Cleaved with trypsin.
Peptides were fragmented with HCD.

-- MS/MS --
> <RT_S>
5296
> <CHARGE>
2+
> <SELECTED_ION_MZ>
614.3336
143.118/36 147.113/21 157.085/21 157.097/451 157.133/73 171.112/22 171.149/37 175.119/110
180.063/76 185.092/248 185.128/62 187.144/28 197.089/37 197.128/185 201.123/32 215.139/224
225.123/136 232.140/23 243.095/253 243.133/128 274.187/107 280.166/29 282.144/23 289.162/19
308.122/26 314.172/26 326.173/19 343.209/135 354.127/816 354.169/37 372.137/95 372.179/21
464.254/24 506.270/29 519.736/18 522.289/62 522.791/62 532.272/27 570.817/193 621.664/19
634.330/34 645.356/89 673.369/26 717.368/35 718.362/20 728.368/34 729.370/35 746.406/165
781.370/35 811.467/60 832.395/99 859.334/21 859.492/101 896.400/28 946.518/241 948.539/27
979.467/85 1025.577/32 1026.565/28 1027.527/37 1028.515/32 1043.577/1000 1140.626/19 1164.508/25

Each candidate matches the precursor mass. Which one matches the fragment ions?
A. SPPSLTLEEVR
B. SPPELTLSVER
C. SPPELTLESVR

Choice A (SPPSLTLEEVR). A count of matched b and y ions gives 13 for A, 8 for B and 9 for C.

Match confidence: 0.99
Identified fragments:
  1043.577 y9
  157.097 a2
  185.092 b2
  946.518 y8
  215.139 internal LT
  570.817 y10^2
  197.128 internal LT-18
  746.406 y6
  225.123 internal LE-18
  243.133 internal LE
  175.119 y1
  274.187 y2
  859.492 y7
  645.356 y5
  522.791 y9^2 iso1
  522.289 y9^2
  729.370 y6-17
  201.123 internal SL
  187.144 internal LT-28
  532.272 y4
  464.254 b5-18
  282.144 b3
  372.179 internal LEE
  1140.626 y10